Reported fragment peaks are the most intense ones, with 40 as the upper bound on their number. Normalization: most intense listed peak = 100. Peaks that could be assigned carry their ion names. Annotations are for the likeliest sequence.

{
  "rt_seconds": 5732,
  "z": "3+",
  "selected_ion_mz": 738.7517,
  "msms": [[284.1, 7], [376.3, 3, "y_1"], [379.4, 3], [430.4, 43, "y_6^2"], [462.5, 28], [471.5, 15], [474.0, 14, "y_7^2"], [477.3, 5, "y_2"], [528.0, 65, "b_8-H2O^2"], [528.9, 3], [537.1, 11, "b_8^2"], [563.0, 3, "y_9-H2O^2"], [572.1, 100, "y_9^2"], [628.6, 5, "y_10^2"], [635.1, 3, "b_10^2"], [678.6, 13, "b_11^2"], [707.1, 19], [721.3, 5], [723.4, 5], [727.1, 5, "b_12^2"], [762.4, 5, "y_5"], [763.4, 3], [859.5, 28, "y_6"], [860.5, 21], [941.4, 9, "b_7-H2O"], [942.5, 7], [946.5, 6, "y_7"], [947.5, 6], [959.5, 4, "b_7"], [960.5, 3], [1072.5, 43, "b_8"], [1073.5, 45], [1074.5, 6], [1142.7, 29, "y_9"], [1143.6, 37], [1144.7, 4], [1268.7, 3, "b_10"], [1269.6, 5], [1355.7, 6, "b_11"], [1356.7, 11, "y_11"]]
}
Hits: {"[TMT6plex]-DGLNQTTIPVSPPSTTK[TMT6plex]": "very high"}
Formula: C91[13C]8H166N22[15N]2O32
Precursor error: +1.1 ppm
From protein: La-related protein 4 (LARP4, Q71RC2)
Location: 573-589
Neutral mass: 2213.233 Da
Residues the ladder does not order: D1-T6, P9-V10, P13-T15

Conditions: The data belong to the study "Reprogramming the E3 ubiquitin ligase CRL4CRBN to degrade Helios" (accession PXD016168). Sample species: Homo sapiens. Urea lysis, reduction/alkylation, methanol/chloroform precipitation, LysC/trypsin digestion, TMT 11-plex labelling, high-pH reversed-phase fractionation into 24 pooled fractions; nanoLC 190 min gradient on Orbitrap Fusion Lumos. Experimental condition: run type: fraction series; strain: Jurkat; material: cells; health: T-cell acute lymphoblastic leukemia cell line; time: 4 hours; tmt channels: vehicle (DMSO) x3, ALV1 1 µM, ALV2 1 µM; fraction: 1. enzyme=trypsin. Fragmentation by CID; spectra measured on Orbitrap Fusion Lumos. Expect fragment mass errors of up to 0.5 m/z.